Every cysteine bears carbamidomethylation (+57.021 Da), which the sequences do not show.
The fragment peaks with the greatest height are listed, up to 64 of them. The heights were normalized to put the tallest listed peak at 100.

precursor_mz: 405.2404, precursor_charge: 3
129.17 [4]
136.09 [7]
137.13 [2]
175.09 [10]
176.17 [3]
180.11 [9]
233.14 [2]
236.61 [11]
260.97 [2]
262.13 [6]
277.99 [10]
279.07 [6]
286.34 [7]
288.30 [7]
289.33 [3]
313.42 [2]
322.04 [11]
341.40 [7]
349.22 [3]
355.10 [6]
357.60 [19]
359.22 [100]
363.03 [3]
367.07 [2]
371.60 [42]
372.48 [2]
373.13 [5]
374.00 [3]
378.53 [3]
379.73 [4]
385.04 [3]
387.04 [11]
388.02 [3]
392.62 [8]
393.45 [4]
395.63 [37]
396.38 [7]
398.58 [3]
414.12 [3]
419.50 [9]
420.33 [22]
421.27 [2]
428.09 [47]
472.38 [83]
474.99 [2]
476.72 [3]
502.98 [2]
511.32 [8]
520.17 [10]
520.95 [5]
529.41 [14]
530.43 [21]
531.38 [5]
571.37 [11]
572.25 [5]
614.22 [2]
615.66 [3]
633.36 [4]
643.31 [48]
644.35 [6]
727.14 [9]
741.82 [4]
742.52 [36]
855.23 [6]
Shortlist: {"KLSENAVLPSR": "98%"}
Mods: none | Chemical formula: C52H92N16O17 | Calculated monoisotopic mass: 1212.6826 Da | Precursor error: +13.8 ppm | Backbone bonds with an ion: 5 of 10 | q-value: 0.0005 | Precursor neutral mass: 1212.699 Da | Order not shown by the fragments: K1-A6
Fragment ions: [(175.09, "y1"), (262.13, "y2"), (359.22, "y3"), (180.11, "y3(2+)"), (472.38, "y4"), (236.61, "y4(2+)"), (571.37, "y5"), (286.34, "y5(2+)"), (643.31, "b6"), (742.52, "b7"), (371.60, "b7(2+)"), (428.09, "b8(2+)"), (520.17, "b10(2+)"), (419.50, "b8-H2O(2+)"), (322.04, "y6(2+) or b6(2+)"), (644.35, "b6+i")]

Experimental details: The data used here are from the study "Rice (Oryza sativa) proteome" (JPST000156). Species of origin: Oryza sativa. Cleaved with trypsin. Instrument used: LTQ Orbitrap. The fragment scans are low resolution (about ±0.5 m/z).